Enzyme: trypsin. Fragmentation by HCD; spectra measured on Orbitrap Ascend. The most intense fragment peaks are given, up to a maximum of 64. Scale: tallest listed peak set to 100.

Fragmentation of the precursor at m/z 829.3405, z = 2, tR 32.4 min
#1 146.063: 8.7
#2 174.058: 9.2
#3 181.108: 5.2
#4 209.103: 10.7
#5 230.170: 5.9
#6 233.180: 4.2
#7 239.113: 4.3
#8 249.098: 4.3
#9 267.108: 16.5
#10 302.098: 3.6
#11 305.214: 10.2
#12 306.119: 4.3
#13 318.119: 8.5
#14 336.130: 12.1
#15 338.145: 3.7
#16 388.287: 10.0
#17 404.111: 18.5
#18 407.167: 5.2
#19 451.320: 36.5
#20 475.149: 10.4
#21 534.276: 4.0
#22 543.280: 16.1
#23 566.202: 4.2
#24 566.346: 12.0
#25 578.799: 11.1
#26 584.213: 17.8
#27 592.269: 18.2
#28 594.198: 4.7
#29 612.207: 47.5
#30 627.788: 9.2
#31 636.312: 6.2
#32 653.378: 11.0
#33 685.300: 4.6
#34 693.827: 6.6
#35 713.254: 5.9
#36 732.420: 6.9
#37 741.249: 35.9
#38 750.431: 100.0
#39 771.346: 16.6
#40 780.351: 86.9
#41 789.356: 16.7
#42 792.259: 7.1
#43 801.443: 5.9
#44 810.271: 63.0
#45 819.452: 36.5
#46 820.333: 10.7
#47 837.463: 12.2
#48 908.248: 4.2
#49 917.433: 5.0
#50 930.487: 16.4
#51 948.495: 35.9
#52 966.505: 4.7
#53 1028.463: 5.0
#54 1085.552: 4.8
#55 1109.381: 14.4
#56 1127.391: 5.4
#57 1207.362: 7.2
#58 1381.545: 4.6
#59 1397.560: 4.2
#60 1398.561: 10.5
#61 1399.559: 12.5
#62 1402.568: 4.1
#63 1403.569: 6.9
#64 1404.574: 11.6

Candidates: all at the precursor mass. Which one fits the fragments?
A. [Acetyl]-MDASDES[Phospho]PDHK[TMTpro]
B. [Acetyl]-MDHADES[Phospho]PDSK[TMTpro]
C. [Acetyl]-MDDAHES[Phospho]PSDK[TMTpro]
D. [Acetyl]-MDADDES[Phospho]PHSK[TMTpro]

Answer: C
Matched b and y ions per candidate: 4 for A, 10 for B, 15 for C and 6 for D.

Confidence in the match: 99%
Matched peaks:
| m/z | ion |
|---|---|
| 146.06 | a1 |
| 174.06 | b1 |
| 181.11 | int. AH-28 |
| 209.10 | int. AH |
| 239.11 | int. HE-28 |
| 249.10 | int. HE-18 |
| 267.11 | int. HE |
| 302.10 | int. DDA |
| 305.21 | tag ion |
| 338.15 | int. AHE |
| 404.11 | b3 |
| 451.32 | y1 |
| 475.15 | b4 |
| 543.28 | y7-98^2 |
| 566.35 | y2 |
| 578.80 | y8-98^2 |
| 584.21 | a5 |
| 592.27 | y7^2 |
| 594.20 | b5-18 |
| 612.21 | b5 |
| 627.79 | y8^2 |
| 636.31 | y9-98^2 |
| 653.38 | y3 |
| 685.30 | y9^2 |
| 693.83 | y10-98^2 |
| 713.25 | a6 |
| 732.42 | y4-18 |
| 741.25 | b6 |
| 750.43 | y4 |
| 780.35 | precursor-98^2 |
| 810.27 | b7-98 |
| 819.45 | y5-98 |
| 820.33 | precursor-18^2 |
| 908.25 | b7 |
| 917.43 | y5 |
| 948.50 | y6-98 |
| 1028.46 | y6-18 |
| 1085.55 | y7-98 |
| 1109.38 | b10-98 |
| 1207.36 | b10 |